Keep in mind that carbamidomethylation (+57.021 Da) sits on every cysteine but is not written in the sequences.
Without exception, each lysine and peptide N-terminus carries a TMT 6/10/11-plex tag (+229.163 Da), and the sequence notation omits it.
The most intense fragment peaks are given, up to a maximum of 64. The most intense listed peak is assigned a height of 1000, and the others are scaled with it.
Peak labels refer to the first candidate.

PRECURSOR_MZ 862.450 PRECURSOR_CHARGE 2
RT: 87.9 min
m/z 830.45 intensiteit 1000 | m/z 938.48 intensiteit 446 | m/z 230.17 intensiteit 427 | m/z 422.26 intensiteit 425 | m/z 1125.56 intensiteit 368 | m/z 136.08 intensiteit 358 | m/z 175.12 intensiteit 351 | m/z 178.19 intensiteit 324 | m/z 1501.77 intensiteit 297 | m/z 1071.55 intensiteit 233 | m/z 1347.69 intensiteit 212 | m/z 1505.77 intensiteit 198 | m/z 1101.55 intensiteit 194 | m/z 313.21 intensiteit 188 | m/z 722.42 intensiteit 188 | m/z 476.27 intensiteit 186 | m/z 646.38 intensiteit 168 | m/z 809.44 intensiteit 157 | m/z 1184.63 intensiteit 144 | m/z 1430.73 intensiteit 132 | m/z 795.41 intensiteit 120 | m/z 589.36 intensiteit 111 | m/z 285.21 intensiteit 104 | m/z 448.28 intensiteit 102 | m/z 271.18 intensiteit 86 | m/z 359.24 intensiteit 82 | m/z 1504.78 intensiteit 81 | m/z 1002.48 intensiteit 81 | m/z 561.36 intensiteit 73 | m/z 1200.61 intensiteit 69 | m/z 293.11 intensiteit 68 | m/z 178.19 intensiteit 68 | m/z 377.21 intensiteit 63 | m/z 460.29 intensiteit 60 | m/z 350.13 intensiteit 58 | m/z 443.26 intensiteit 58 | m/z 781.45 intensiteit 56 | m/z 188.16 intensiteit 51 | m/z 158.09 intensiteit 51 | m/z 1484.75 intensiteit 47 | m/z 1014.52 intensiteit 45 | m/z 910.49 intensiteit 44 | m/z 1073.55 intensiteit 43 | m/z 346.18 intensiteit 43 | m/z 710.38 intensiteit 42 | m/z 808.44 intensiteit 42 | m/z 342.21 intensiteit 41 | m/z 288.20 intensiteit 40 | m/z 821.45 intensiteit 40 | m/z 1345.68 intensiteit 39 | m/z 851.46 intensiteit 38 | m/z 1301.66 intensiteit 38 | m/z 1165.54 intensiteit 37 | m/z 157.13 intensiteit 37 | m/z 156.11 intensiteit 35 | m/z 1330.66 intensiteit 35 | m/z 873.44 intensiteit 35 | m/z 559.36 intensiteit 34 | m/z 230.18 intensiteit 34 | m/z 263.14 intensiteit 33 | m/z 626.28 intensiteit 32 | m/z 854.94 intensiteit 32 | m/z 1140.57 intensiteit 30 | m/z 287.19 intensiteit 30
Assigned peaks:
830.45	parent-CH4SO(2+)
938.48	b6-CH4SO
230.17	tag ion
136.08	imm Y
175.12	y1
1071.55	y9
1347.69	y11
1101.55	b7-CH4SO
722.42	y6
476.27	b2-CH4SO
646.38	b4-CH4SO
809.44	b5-CH4SO
1184.63	y10
589.36	b3-CH4SO
271.18	y2-NH3
359.24	y3
1002.48	b6
1200.61	b8-CH4SO
377.21	b1
460.29	y4
350.13	internal GYE
443.26	y4-NH3
158.09	y1-NH3
1014.52	y8
710.38	b4
342.21	y3-NH3
288.20	y2
851.46	y7
1301.66	b9-CH4SO
1165.54	b7
1330.66	y11-NH3
873.44	b5
559.36	y5
Putative peptide: M[Oxidation]YLGYEYVTAIR (confidence 99%)
Modifications: oxidation on M1 | Theoretical neutral mass: 1722.8854 Da | Bond coverage: 11 of 11 | Protein: Serotransferrin (TF, P02787) | Taxon: Homo sapiens | Order not shown by the fragments: none

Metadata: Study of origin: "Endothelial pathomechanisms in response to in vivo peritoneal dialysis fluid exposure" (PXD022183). Taxonomy: Homo sapiens. enzyme=trypsin. Run on Q Exactive, fragmented with HCD.